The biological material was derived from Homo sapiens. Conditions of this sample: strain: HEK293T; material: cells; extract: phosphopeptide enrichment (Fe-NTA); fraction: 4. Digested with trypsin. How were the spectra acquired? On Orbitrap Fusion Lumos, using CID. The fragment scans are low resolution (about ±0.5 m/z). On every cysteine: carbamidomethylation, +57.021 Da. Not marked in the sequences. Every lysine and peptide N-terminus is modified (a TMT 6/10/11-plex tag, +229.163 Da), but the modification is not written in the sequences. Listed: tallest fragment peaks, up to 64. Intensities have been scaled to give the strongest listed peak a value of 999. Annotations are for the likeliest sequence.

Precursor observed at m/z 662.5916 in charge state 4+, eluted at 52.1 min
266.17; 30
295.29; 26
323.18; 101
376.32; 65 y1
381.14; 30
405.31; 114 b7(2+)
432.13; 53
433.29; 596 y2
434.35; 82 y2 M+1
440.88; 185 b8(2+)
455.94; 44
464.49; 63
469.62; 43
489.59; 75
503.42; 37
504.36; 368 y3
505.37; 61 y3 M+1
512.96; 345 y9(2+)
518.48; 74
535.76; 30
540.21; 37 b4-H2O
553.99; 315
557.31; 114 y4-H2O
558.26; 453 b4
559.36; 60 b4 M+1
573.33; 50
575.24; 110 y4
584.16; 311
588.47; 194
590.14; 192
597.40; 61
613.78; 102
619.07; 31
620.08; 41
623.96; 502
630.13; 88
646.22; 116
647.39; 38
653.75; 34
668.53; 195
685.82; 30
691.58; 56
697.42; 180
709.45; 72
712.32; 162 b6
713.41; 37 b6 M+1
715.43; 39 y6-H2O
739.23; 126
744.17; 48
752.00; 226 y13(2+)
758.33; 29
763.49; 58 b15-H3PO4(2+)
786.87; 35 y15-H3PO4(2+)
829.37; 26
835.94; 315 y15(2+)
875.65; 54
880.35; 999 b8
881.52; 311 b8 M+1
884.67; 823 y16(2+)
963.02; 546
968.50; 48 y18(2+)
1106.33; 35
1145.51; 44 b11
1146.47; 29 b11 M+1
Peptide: GEAAPGPAPPAPEAT(+79.97)PPPASAAGK
ID confidence: probable, 95%
Alternatives: none
Elemental formula: C109[13C]8H186N27[15N]2O38P
Theoretical neutral mass: 2646.3460 Da
Error: -3.3 ppm
Explained intensity: 58%
Cleavages seen: 11 of 23
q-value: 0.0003
Protein match: Ribosome biogenesis protein SLX9 homolog (SLX9, Q9NSI2)
Observed mass: 2646.337 Da
Stretches of unproven order: G1-A4, P5-G6, P10-A11, P12-T15, P16-S20